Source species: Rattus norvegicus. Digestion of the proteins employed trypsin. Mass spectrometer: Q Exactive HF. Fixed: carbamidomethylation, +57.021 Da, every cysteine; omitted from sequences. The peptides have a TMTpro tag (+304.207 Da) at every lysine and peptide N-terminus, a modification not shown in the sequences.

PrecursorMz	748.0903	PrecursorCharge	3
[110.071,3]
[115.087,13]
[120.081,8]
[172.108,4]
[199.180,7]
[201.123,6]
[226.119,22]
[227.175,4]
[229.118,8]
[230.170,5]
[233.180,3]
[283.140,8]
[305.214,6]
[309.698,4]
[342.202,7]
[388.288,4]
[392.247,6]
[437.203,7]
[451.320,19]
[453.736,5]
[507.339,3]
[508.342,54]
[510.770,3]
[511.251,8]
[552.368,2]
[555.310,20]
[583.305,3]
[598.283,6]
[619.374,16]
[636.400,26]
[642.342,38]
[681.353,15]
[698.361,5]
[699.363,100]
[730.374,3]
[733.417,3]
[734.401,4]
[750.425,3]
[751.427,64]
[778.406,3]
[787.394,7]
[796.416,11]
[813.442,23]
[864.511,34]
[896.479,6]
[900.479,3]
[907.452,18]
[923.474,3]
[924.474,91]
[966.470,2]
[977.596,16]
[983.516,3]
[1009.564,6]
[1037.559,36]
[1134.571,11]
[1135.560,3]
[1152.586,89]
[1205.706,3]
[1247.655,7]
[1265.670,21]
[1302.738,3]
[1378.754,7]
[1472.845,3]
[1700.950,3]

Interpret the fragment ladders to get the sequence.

The precursor has m/z 748.0903 and charge 3+, which gives a neutral mass of 2241.249 Da.

From the C-terminus, the y series, with water plus one proton (19.018) as its origin:
y1 451.320: +432.302 = K(+304.21)
y2 508.342: +57.022 = G
y3 636.400: +128.058 = Q
y4 751.427: +115.027 = D
y5 864.511: +113.084 = L/I
y6 977.596: +113.085 = L/I
y8 1205.706: +228.110 = a mass that would fit D + L/I, or E + V, or M + P
From the final y ion to the full peptide (MH+): 1036.55 = an unread stretch

b ladder, starting at 1.007 for a proton, read from the N-terminus:
b1 392.247: +391.240 = S with the terminal +304.21
b2 555.310: +163.063 = Y
b3 642.342: +87.032 = S
b4 699.363: +57.021 = G
b5 796.416: +97.053 = P
b6 924.474: +128.058 = Q
b7 1037.559: +113.085 = L/I
b8 1152.586: +115.027 = D
b9 1265.670: +113.084 = L/I
b10 1378.754: +113.084 = L/I

The peptide SYSGPQIDILIDQGK is the match, with a theoretical mass of 2241.250 Da. The mass differences alone cannot distinguish L from I.

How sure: high, 99%
What each peak is:
451.320: y1
508.342: y2
636.400: y3
751.427: y4
864.511: y5
977.596: y6
1205.706: y8
392.247: b1
555.310: b2
642.342: b3
699.363: b4
796.416: b5
924.474: b6
1037.559: b7
1152.586: b8
1265.670: b9
1378.754: b10
619.374: y3-NH3
733.417: y4-H2O
734.401: y4-NH3
681.353: b4-H2O
778.406: b5-H2O
907.452: b6-NH3
1134.571: b8-H2O
1135.560: b8-NH3
1247.655: b9-H2O
896.479: a6
1009.564: a7
199.180: internal IL-CO
201.123: internal ID-CO
226.119: internal PQ
227.175: internal IL
229.118: internal ID
283.140: internal GPQ
342.202: internal IDI
305.214: whole tag